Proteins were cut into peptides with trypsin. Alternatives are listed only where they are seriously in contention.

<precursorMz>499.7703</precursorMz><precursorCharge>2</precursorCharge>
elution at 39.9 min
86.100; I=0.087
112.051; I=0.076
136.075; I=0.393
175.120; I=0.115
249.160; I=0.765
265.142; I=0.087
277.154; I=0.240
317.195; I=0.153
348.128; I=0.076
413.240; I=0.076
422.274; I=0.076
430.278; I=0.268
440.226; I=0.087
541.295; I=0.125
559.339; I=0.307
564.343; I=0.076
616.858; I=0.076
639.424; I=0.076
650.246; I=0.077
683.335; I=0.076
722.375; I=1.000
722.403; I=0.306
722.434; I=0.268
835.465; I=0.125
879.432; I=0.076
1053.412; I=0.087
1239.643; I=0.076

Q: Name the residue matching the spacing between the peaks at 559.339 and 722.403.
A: The match is tyrosine (Y): gap 163.064, residue mass 163.063.

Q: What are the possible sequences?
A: LYYLRDR
Reliability: 95%

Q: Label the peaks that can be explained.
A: 86.100 (a1) | 136.075 (imm Y) | 175.120 (y1) | 249.160 (a2) | 277.154 (b2) | 440.226 (b3) | 559.339 (y4) | 722.403 (y5)

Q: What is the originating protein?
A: Large ribosomal subunit protein bL19 (rplS, P56044, Helicobacter pylori), residues 100 to 106.

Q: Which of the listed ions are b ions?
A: b2 and b3.